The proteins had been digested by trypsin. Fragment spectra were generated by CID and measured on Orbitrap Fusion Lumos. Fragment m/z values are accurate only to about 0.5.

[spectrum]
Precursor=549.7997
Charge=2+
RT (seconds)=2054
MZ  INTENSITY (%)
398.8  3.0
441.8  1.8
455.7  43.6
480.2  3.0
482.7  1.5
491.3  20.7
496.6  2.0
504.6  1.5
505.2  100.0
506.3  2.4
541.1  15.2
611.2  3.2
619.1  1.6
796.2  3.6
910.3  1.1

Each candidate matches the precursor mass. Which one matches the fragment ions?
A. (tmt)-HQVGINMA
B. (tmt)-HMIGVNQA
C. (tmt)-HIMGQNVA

Final answer: C, (tmt)-HIMGQNVA. Matched b and y ions per candidate: 1 for A, 2 for B and 8 for C.

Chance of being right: 99%
Fragment assignments:
480.2 b2
611.2 b3
796.2 b5
398.8 b5++
910.3 b6
455.7 b6++
505.2 b7++